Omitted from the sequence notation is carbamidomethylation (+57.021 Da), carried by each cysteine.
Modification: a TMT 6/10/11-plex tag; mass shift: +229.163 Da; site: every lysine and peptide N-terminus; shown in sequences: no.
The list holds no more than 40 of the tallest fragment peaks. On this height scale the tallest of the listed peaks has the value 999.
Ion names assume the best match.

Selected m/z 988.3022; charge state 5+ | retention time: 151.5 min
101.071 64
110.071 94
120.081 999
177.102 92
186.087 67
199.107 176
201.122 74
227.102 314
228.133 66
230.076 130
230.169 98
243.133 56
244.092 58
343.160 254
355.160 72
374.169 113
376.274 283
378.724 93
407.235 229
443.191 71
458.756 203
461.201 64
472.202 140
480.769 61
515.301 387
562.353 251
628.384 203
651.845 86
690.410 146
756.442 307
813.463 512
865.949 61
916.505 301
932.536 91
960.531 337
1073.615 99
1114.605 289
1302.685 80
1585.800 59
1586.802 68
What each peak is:
  120.081 immonium F
  813.463 b6
  515.301 b3
  960.531 b7
  227.102 PE internal
  756.442 b5
  916.505 y5
  1114.605 y7
  376.274 y1
  343.160 LND internal
  562.353 y2
  628.384 b4
  458.756 y5^2
  199.107 PT internal
  690.410 y3
  472.202 NDLE internal
  230.076 ND internal
  374.169 PEF internal
  1073.615 b8
  230.169 tag ion
  110.071 immonium H
  932.536 a7
  1302.685 b10
  201.122 SI internal
  355.160 PEQ internal
  1586.802 y12 M+1
  186.087 QG internal
  228.133 LN internal
  101.071 immonium Q
  461.201 PEFS internal
  1585.800 y12
  244.092 EN internal
  243.133 LE internal
Matches:
#1 GLDLQGFLNDLENAPEFSIFVLHACAHNPTGTDPTPEQWK 0.90
Mods: only the fixed ones | Elemental formula: C217[13C]8H336N54[15N]2O67S | Backbone bonds with an ion: 13 of 39 | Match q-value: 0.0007 | Protein match: Aspartate aminotransferase, cytoplasmic (Got1, P05201) | Residues: 168-207 | Taxon: Mus musculus | Residues the ladder does not order: G1-D3, N9-D10, L11-N28, P29-D33, P34-T35, P36-E37

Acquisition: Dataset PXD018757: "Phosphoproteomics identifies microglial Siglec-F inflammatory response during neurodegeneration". Sampled organism(s): Mus musculus. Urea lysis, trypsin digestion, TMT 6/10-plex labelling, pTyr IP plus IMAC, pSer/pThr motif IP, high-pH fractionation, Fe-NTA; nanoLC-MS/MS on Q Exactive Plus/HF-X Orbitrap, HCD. The sample: method: TMT labelled, phosphopeptide enrichment, LC-MS/MS; extract: phosphotyrosine enrichment. Digestion enzyme: trypsin. Spectra were acquired by HCD fragmentation.